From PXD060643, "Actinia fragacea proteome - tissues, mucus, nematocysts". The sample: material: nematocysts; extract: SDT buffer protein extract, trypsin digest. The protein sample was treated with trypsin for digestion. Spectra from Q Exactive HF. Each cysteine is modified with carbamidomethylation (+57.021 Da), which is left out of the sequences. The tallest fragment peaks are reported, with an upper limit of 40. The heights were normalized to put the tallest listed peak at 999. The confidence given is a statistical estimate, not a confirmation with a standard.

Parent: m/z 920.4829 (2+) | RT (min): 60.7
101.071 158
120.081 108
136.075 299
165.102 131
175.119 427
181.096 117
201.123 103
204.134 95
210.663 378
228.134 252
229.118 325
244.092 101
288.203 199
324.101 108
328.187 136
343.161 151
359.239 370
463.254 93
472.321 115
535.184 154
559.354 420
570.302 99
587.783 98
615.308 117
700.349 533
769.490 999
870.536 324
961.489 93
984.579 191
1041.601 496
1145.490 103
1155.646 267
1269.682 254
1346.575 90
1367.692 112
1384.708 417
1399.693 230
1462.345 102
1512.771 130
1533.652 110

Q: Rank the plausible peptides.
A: LDVQDNNGNTPLSLAIR
Estimated confidence: firm, 99%
Could also be: none close

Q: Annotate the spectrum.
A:
- 175.119: y1
- 288.203: y2
- 359.239: y3
- 472.321: y4
- 559.354: y5
- 769.490: y7
- 870.536: y8
- 984.579: y9
- 1041.601: y10
- 1155.646: y11
- 1269.682: y12
- 1384.708: y13
- 1512.771: y14
- 229.118: b2
- 328.187: b3
- 1367.692: y13-NH3
- 201.123: a2
- 228.134: int(VQ)
- 244.092: int(QD)
- 343.161: int(DVQ)
- 101.071: immonium Q

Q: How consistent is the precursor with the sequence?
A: The deviation from the calculated m/z of 920.4816 is +1.4 ppm.

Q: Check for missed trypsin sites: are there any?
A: Zero.

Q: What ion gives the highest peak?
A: Identity of m/z 769.490: y7 - the last 7 residues (PLSLAIR), charge 1+.

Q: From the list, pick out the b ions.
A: b2 and b3.